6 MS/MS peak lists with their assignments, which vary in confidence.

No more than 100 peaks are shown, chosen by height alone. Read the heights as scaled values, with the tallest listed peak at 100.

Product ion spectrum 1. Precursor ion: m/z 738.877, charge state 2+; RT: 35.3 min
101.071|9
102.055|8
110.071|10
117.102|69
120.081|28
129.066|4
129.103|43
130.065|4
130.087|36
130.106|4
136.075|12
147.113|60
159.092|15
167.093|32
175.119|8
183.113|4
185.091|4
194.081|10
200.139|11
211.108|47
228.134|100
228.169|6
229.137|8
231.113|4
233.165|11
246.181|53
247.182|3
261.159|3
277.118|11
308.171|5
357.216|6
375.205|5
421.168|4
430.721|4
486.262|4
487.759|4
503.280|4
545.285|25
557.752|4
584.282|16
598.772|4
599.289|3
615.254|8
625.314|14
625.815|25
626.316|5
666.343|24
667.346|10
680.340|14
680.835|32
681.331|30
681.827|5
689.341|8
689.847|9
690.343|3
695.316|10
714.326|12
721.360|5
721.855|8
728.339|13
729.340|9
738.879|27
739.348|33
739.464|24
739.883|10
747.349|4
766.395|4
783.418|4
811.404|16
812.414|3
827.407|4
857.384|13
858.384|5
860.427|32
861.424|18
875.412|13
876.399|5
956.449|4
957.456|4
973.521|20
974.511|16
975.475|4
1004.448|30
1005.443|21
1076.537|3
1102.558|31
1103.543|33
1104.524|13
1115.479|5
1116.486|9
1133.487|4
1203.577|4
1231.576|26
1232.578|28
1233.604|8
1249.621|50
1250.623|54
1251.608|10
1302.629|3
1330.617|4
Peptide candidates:
- VQFELH[Carbamidomethyl]YQEVK [90%]
Modified residues: carbamidomethylation on H6; Explained intensity: 63%; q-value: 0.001; Species: Homo sapiens
Peak annotations:
147.113 → y1
246.181 → y2
503.280 → y4
666.343 → y5
860.427 → y6
430.721 → y6^2
973.521 → y7
1102.558 → y8
1249.621 → y9
625.314 → y9^2
689.341 → y10^2
228.134 → b2
375.205 → b3
811.404 → b6
1231.576 → b9
1330.617 → b10
129.103 → y1-H2O
130.087 → y1-NH3
228.169 → y2-H2O
357.216 → y3-H2O
486.262 → y4-NH3
1232.578 → y9-NH3
680.340 → y10-H2O^2
680.835 → y10-NH3^2
211.108 → b2-NH3
956.449 → b7-H2O
200.139 → a2
783.418 → a6
1203.577 → a9
738.879 → prec^2
277.118 → int. FE
308.171 → int. LH[Carbamidomethyl]
421.168 → int. YQE
584.282 → int. FELH[Carbamidomethyl]
615.254 → int. H[Carbamidomethyl]YQE
101.071 → imm(Q)
102.055 → imm(E)
110.071 → imm(H)
120.081 → imm(F)
136.075 → imm(Y)
130.106 → y1-H2O iso1
229.137 → b2 iso1
247.182 → y2 iso1
667.346 → y5 iso1
681.331 → y10-NH3^2 iso1
681.827 → y10-NH3^2 iso2
689.847 → y10^2 iso1
690.343 → y10^2 iso2
812.414 → b6 iso1
861.424 → y6 iso1
957.456 → b7-H2O iso1
1250.623 → y9 iso1

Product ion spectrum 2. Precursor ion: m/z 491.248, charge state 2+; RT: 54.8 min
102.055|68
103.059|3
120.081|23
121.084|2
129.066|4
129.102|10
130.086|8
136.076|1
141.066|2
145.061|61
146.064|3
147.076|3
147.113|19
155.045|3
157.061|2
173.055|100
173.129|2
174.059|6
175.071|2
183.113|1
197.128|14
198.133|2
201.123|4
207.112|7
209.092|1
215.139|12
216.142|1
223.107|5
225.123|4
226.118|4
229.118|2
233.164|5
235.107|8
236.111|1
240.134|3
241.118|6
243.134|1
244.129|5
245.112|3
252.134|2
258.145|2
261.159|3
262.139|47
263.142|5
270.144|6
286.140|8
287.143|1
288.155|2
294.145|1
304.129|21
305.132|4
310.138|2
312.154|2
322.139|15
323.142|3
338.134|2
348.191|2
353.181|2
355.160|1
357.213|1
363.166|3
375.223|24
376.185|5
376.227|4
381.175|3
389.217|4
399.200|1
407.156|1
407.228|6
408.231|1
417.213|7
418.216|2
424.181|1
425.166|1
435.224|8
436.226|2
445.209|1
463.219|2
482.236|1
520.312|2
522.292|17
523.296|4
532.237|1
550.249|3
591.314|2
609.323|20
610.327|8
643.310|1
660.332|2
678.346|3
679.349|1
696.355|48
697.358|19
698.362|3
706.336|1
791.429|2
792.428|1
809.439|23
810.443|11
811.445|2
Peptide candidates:
- [Carbamyl]-ELSSFIDK [90%]
Modified residues: carbamylation on the N-terminus; Explained intensity: 85%; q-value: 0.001; Species: Homo sapiens
Peak annotations:
147.113 → y1
262.139 → y2
375.223 → y3
522.292 → y4
609.323 → y5
696.355 → y6
809.439 → y7
173.055 → b1
286.140 → b2
129.102 → y1-H2O
130.086 → y1-NH3
244.129 → y2-H2O
245.112 → y2-NH3
357.213 → y3-H2O
591.314 → y5-H2O
678.346 → y6-H2O
791.429 → y7-H2O
355.160 → b3-H2O
145.061 → a1
258.145 → a2
147.076 → int. SS-CO
157.061 → int. SS-H2O
173.129 → int. LS-CO
175.071 → int. SS
183.113 → int. LS-H2O
201.123 → int. LS
207.112 → int. SF-CO
229.118 → int. ID
233.164 → int. FI-CO
235.107 → int. SF
261.159 → int. FI
270.144 → int. LSS-H2O
288.155 → int. LSS
304.129 → int. SSF-H2O
322.139 → int. SSF
348.191 → int. SFI
376.185 → int. FID
435.224 → int. LSSF
463.219 → int. SFID
102.055 → imm(E)
120.081 → imm(F)
103.059 → imm(E) iso1
121.084 → imm(F) iso1
146.064 → a1 iso1
174.059 → b1 iso1
236.111 → int. SF iso1
263.142 → y2 iso1
287.143 → b2 iso1
305.132 → int. SSF-H2O iso1
323.142 → int. SSF iso1
376.227 → y3 iso1
436.226 → int. LSSF iso1
523.296 → y4 iso1
610.327 → y5 iso1
679.349 → y6-H2O iso1
697.358 → y6 iso1
698.362 → y6 iso2
792.428 → y7-H2O iso1
810.443 → y7 iso1
811.445 → y7 iso2

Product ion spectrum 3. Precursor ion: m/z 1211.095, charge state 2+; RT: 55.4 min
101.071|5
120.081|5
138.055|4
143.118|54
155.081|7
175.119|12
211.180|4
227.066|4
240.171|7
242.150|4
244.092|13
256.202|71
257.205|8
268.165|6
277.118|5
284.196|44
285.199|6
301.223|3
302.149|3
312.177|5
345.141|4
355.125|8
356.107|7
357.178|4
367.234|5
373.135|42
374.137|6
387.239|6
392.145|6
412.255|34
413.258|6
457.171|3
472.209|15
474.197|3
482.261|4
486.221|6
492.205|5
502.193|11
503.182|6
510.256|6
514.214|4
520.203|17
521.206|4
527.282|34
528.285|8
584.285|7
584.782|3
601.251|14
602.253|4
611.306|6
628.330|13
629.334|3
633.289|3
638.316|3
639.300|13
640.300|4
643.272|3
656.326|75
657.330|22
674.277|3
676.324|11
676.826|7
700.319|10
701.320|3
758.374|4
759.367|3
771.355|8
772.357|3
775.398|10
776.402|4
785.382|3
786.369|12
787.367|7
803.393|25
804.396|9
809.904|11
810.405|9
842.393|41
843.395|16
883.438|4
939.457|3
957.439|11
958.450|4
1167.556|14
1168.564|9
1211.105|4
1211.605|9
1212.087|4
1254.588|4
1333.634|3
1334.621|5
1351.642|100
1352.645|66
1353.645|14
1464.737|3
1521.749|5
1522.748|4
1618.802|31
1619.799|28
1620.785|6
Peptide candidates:
- [Carbamidomethyl]-LLQDEFPGIPSPLDAAVEC[Carbamidomethyl]HR [40%]
- something else [60%]
Peak annotations:
175.119 → y1
312.177 → y2
472.209 → y3
601.251 → y4
700.319 → y5
771.355 → y6
842.393 → y7
1167.556 → y10
584.285 → y10^2
1254.588 → y11
1351.642 → y12
676.324 → y12^2
1464.737 → y13
1521.749 → y14
1618.802 → y15
809.904 → y15^2
883.438 → y16^2
284.196 → b2
412.255 → b3
527.282 → b4
656.326 → b5
803.393 → b6
1333.634 → y12-H2O
1334.621 → y12-NH3
510.256 → b4-NH3
638.316 → b5-H2O
639.300 → b5-NH3
785.382 → b6-H2O
786.369 → b6-NH3
939.457 → b8-H2O
143.118 → a1
256.202 → a2
628.330 → a5
775.398 → a6
1211.105 → prec^2
155.081 → int. PG
242.150 → int. LQ
244.092 → int. QD
268.165 → int. PGI
277.118 → int. EF
302.149 → int. FPG
355.125 → int. QDE-H2O
357.178 → int. LQD
373.135 → int. QDE
374.137 → int. DEF-H2O
392.145 → int. DEF
486.221 → int. LQDE
520.203 → int. QDEF
101.071 → imm(Q)
120.081 → imm(F)
257.205 → a2 iso1
285.199 → b2 iso1
413.258 → b3 iso1
521.206 → int. QDEF iso1
528.285 → b4 iso1
584.782 → y10^2 iso1
602.253 → y4 iso1
629.334 → a5 iso1
640.300 → b5-NH3 iso1
657.330 → b5 iso1
676.826 → y12^2 iso1
701.320 → y5 iso1
772.357 → y6 iso1
776.402 → a6 iso1
787.367 → b6-NH3 iso1
804.396 → b6 iso1
810.405 → y15^2 iso1
843.395 → y7 iso1
1168.564 → y10 iso1
1211.605 → prec^2 iso1
1352.645 → y12 iso1
1353.645 → y12 iso2
1522.748 → y14 iso1
1619.799 → y15 iso1

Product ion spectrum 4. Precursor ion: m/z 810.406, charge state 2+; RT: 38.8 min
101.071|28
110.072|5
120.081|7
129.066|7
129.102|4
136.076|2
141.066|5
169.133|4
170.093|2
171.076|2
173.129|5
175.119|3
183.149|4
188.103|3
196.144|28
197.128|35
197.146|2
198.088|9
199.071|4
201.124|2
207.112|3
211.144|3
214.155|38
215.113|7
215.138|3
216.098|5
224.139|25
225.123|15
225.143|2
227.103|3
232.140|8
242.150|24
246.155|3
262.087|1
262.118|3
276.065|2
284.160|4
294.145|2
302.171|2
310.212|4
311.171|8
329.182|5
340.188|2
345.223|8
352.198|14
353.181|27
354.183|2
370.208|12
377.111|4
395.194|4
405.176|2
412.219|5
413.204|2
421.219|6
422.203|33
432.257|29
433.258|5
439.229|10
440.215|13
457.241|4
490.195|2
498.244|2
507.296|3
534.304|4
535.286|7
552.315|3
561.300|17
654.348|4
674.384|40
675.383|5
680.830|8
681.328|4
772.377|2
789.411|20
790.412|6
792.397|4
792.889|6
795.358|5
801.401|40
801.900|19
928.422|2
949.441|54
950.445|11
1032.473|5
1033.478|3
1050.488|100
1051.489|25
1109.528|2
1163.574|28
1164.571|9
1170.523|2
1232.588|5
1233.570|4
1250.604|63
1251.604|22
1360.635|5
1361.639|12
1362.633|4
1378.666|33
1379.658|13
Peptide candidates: no peptide assigned

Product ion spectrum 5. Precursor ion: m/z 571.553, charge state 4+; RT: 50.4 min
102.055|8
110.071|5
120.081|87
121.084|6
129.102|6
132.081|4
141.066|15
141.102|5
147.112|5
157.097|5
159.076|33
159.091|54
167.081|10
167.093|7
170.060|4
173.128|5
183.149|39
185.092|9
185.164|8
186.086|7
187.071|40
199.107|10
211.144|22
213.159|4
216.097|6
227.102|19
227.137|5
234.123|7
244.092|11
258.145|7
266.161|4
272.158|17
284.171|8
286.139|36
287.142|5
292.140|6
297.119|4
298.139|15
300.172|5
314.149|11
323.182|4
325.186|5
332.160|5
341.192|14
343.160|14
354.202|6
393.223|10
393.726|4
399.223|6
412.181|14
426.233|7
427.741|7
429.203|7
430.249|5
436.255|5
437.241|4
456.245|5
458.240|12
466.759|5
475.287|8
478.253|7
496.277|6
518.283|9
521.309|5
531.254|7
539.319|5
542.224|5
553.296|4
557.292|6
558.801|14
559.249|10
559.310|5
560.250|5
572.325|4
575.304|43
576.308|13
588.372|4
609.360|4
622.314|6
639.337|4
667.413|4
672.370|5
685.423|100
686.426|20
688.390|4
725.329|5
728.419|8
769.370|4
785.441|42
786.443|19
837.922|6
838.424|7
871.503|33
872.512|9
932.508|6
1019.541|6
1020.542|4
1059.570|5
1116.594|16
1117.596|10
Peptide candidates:
- GEVLPLPEANFPSFPLPHH[Carbamidomethyl]K [55%]
- GEVLPLPEANFPSFPLPH[Carbamidomethyl]HK [20%]
- something else [25%]
Peak annotations for the first candidate:
147.112 → y1
341.192 → y2
478.253 → y3
575.304 → y4
688.390 → y5
785.441 → y6
393.223 → y6^2
932.508 → y7
466.759 → y7^2
1019.541 → y8
1116.594 → y9
558.801 → y9^2
837.922 → y14^2
187.071 → b2
286.139 → b3
399.223 → b4
496.277 → b5
609.360 → b6
129.102 → y1-H2O
323.182 → y2-H2O
557.292 → y4-H2O
458.240 → y7-NH3^2
159.076 → a2
258.145 → a3
298.139 → int. PEA
314.149 → int. FPS-H2O
332.160 → int. FPS
412.181 → int. PEAN
437.241 → int. PLPE
559.249 → int. PEANF
639.337 → int. PLPHH[Carbamidomethyl]
102.055 → imm(E)
110.071 → imm(H)
120.081 → imm(F)
121.084 → imm(F) iso1
287.142 → b3 iso1
393.726 → y6^2 iso1
560.250 → int. PEANF iso1
576.308 → y4 iso1
786.443 → y6 iso1
838.424 → y14^2 iso1
1020.542 → y8 iso1
1117.596 → y9 iso1

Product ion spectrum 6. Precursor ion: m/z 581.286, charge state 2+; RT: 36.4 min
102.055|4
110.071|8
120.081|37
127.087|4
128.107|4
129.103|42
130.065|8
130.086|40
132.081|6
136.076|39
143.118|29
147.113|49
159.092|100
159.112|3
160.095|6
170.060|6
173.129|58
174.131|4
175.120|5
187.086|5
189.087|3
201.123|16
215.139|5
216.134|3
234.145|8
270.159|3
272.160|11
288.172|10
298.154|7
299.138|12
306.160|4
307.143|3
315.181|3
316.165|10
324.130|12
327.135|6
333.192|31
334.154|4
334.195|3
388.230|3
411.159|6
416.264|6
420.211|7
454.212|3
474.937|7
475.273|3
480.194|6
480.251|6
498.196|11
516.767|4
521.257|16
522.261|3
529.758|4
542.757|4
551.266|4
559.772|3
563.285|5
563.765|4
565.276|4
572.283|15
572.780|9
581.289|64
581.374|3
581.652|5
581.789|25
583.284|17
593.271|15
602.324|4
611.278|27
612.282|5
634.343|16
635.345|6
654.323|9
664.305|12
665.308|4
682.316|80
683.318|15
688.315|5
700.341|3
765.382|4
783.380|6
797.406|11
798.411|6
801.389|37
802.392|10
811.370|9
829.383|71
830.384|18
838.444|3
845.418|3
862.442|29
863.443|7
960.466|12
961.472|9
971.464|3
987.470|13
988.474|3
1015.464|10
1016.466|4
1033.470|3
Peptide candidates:
- EH[Carbamidomethyl]SSLAFWK [75%]
- something else [25%]
Peak annotations:
147.113 → y1
333.192 → y2
838.444 → y7
516.767 → y8^2
324.130 → b2
411.159 → b3
498.196 → b4
611.278 → b5
682.316 → b6
829.383 → b7
1015.464 → b8
129.103 → y1-H2O
130.086 → y1-NH3
315.181 → y2-H2O
316.165 → y2-NH3
593.271 → b5-H2O
664.305 → b6-H2O
811.370 → b7-H2O
102.055 → a1
583.284 → a5
654.323 → a6
801.389 → a7
987.470 → a8
572.283 → prec-H2O^2
581.289 → prec^2
173.129 → int. SL-CO
201.123 → int. SL
272.160 → int. SLA
306.160 → int. FW-CO
334.154 → int. FW
110.071 → imm(H)
120.081 → imm(F)
159.092 → imm(W)
160.095 → imm(W) iso1
174.131 → int. SL-CO iso1
334.195 → y2 iso1
572.780 → prec-H2O^2 iso1
581.789 → prec^2 iso1
612.282 → b5 iso1
665.308 → b6-H2O iso1
683.318 → b6 iso1
802.392 → a7 iso1
830.384 → b7 iso1
988.474 → a8 iso1
1016.466 → b8 iso1

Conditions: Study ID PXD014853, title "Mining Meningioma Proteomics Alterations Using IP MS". Sample from Homo sapiens. Proteins were subjected to digestion with trypsin. The instrument was Q Exactive, and the fragmentation method was HCD.